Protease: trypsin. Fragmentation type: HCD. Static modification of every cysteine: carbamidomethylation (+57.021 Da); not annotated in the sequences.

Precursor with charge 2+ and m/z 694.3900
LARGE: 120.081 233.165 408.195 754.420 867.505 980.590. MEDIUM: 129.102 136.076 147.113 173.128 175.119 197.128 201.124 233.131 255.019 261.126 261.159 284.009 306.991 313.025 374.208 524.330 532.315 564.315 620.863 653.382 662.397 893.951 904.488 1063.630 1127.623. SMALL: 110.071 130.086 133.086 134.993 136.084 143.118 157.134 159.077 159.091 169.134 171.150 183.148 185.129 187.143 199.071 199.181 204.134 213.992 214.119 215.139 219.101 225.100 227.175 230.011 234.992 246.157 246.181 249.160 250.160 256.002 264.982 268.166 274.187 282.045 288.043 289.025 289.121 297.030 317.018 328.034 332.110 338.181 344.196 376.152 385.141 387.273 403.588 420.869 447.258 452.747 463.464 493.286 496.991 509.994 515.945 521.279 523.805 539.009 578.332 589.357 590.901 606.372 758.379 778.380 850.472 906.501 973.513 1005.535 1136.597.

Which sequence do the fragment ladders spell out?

Charge 2+ and m/z 694.3900 put the neutral mass of the precursor at 1386.765 Da.

From a start of water plus a proton (19.018), the y ions read from the C-terminal end:
y1 175.119: +156.101 = R
y2 274.187: +99.068 = V
y3 387.273: +113.086 = L/I
y4 524.330: +137.057 = H
y6 754.420: +230.090 = a gap consistent with E + T, or M + V
y7 867.505: +113.085 = L/I
y8 980.590: +113.085 = L/I
y9 1127.623: +147.033 = M(+15.99)
Subtracting the last y ion from MH+: 260.15 = a gap consistent with F + L/I

In the b series, reading runs from the N-terminus and begins at a proton (1.007):
b2 261.159: +260.152 = a gap consistent with F + L/I
b3 408.195: +147.036 = M(+15.99)
b4 521.279: +113.084 = L/I

Combined: {260.152}M(ox)LL{230.090}HLVR. These steps give only the mass of each gap. Any L could be I.

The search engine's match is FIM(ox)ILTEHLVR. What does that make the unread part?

The gap of 260.152 is FI, calculated 260.152.
The gap of 230.090 is TE, calculated 230.090.
Peptide mass: 1386.769 Da (calculated).

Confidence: 99%
Peak assignments:
m/z 110.071: imm. H
m/z 120.081: imm. F
m/z 175.119: y_1
m/z 187.143: int(LT-CO)
m/z 197.128: int(LT-H2O)
m/z 199.181: int(IL-CO)
m/z 215.139: int(LT)
m/z 227.175: int(IL)
m/z 233.131: int(IM(ox)-CO)
m/z 233.165: a_2
m/z 261.126: int(IM(ox))
m/z 261.159: b_2
m/z 274.187: y_2
m/z 344.196: b_3-CH4SO
m/z 374.208: int(IM(ox)I)
m/z 387.273: y_3
m/z 408.195: b_3
m/z 493.286: a_4
m/z 521.279: b_4
m/z 524.330: y_4
m/z 532.315: y_9-CH4SO++
m/z 564.315: y_9++
m/z 620.863: y_10++
m/z 662.397: precursor-CH4SO++
m/z 754.420: y_6
m/z 850.472: y_7-NH3
m/z 867.505: y_7
m/z 980.590: y_8
m/z 1063.630: y_9-CH4SO
m/z 1127.623: y_9